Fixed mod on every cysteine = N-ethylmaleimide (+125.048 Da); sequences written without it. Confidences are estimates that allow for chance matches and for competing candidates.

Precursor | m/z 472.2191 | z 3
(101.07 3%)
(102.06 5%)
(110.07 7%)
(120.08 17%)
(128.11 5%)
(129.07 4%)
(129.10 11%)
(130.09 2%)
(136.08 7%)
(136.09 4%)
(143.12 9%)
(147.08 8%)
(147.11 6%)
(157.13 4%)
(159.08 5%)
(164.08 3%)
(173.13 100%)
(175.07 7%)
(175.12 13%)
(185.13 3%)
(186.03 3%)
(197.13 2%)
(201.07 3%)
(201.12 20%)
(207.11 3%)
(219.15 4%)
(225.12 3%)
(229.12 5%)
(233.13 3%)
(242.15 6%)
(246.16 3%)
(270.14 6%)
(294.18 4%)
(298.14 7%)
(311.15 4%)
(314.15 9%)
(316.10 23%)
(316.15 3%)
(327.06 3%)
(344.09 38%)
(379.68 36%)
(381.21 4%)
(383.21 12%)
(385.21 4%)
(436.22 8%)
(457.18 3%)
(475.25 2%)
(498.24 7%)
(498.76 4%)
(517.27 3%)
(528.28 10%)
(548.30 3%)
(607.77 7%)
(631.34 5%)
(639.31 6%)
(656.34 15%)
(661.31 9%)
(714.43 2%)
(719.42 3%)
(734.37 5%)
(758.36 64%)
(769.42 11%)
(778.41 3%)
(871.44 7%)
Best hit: SLDCLPYDHAR
Reliability: secure, 99%
Formula: C61H91N17O20S; Backbone bonds with an ion: 9 of 10; From protein: SD03094p (mop, Q960G3); Protein's organism: Drosophila melanogaster; Residues whose order the peaks leave open: S1-L2
Explained peaks: 173.13 [a_2], 758.36 [y_6], 344.09 [internal-DC], 379.68 [y_6²⁺], 316.10 [internal-DC-CO], 201.12 [b_2], 175.12 [y_1], 383.21 [y_3], 661.31 [y_5], 436.22 [y_7²⁺], 136.08 [imm(Y)], 110.07 [imm(H)], 498.24 [y_4], 298.14 [b_3-H2O], 607.77 [y_9²⁺], 871.44 [y_7], 229.12 [internal-LD], 316.15 [b_3], 246.16 [y_2], 457.18 [internal-LDC]

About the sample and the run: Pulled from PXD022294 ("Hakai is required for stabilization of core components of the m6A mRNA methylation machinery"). The sample comes from Drosophila melanogaster. Proteolytic enzyme: trypsin. Tandem mass spectra were obtained on Q Exactive Plus by means of HCD fragmentation.